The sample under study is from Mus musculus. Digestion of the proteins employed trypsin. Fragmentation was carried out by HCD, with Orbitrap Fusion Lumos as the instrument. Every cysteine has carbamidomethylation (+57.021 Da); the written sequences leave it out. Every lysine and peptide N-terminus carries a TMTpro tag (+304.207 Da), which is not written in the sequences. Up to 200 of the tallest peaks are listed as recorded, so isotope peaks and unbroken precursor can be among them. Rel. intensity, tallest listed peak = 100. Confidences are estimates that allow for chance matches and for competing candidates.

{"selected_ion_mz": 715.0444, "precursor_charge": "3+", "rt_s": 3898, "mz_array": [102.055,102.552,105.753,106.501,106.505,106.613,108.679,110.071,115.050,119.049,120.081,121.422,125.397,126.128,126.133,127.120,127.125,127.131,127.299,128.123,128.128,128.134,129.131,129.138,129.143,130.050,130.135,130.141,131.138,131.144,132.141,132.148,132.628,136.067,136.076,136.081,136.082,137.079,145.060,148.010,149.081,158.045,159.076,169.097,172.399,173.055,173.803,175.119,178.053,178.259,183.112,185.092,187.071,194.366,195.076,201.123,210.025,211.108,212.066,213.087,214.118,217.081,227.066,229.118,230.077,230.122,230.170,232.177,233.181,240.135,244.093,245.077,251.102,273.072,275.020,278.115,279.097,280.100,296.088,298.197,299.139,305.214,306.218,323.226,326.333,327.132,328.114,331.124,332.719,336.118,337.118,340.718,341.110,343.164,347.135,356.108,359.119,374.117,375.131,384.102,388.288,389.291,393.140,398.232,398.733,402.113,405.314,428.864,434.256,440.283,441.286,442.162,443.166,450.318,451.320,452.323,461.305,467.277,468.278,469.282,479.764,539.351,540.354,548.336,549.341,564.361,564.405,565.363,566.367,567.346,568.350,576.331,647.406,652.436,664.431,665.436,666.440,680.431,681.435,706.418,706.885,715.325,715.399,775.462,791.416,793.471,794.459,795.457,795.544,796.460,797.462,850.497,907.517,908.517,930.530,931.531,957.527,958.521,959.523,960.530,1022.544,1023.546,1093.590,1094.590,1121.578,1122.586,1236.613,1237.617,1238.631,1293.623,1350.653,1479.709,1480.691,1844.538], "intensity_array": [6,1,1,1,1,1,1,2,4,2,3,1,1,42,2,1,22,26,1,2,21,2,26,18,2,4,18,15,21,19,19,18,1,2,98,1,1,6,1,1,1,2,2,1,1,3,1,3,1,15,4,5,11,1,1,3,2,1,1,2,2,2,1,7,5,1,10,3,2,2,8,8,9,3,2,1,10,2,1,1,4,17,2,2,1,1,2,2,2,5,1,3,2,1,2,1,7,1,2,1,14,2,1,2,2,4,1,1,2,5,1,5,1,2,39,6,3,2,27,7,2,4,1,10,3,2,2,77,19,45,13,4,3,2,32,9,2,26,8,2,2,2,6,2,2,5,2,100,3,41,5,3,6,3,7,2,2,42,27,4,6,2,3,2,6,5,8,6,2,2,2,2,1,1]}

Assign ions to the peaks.
| m/z | ion |
|---|---|
| 451.32 | y1 +K |
| 565.36 | y2 +N |
| 664.43 | y3 +V |
| 332.72 | y3++ |
| 793.47 | y4 +E |
| 850.50 | y5 +G |
| 907.52 | y6 +G |
| 1022.54 | y7 +D |
| 468.28 | b1 +Y |
| 567.35 | b2 +V |
| 680.43 | b3 +I |
| 795.46 | b4 +D |
| 958.52 | b5 +Y |
| 1121.58 | b6 +Y |
| 1236.61 | b7 +D |
| 1293.62 | b8 +G |
| 1350.65 | b9 +G |
| 1479.71 | b10 +E |
| 548.34 | y2-NH3 |
| 647.41 | y3-NH3 |
| 775.46 | y4-H2O |
| 440.28 | a1 |
| 539.35 | a2 |
| 652.44 | a3 |
| 930.53 | a5 |
| 1093.59 | a6 |
| 115.05 | int GG |
| 145.06 | int DG-CO |
| 159.08 | int GE-CO |
| 173.06 | int DG |
| 187.07 | int GE |
| 201.12 | int ID-CO |
| 214.12 | int VN |
| 229.12 | int ID |
| 230.08 | int DGG |
| 244.09 | int GGE |
| 251.10 | int DY-CO |
| 279.10 | int DY |
| 299.14 | int YY-CO |
| 327.13 | int YY |
| 336.12 | int YDG |
| 343.16 | int EVN |
| 359.12 | int DGGE |
| 393.14 | int YDGG |
| 442.16 | int DYY |
| 102.06 | imm(E) |
| 136.08 | imm(Y) |
| 305.21 | cleaved tag |
| 126.13 | reporter |
| 126.13 | reporter |
| 127.12 | reporter |
| 127.13 | reporter |
| 127.13 | reporter |
| 128.12 | reporter |
| 128.13 | reporter |
| 128.13 | reporter |
| 129.13 | reporter |
| 129.14 | reporter |
| 129.14 | reporter |
| 130.14 | reporter |
| 130.14 | reporter |
| 131.14 | reporter |
| 131.14 | reporter |
| 132.14 | reporter |
| 132.15 | reporter |
| 137.08 | imm(Y) isotope |
| 230.12 | int ID isotope |
| 280.10 | int DY isotope |
| 306.22 | cleaved tag isotope |
| 441.29 | a1 isotope |
| 443.17 | int DYY isotope |
| 452.32 | y1 isotope |
| 469.28 | b1 isotope |
| 540.35 | a2 isotope |
| 549.34 | y2-NH3 isotope |
| 566.37 | y2 isotope |
| 568.35 | b2 isotope |
| 665.44 | y3 isotope |
| 666.44 | y3 2nd isotope |
| 681.44 | b3 isotope |
| 796.46 | b4 isotope |
| 797.46 | b4 2nd isotope |
| 908.52 | y6 isotope |
| 931.53 | a5 isotope |
| 959.52 | b5 isotope |
| 960.53 | b5 2nd isotope |
| 1023.55 | y7 isotope |
| 1094.59 | a6 isotope |
| 1122.59 | b6 isotope |
| 1237.62 | b7 isotope |
| 1238.63 | b7 2nd isotope |

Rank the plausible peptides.
YVIDYYDGGEVNK (confidence 99%)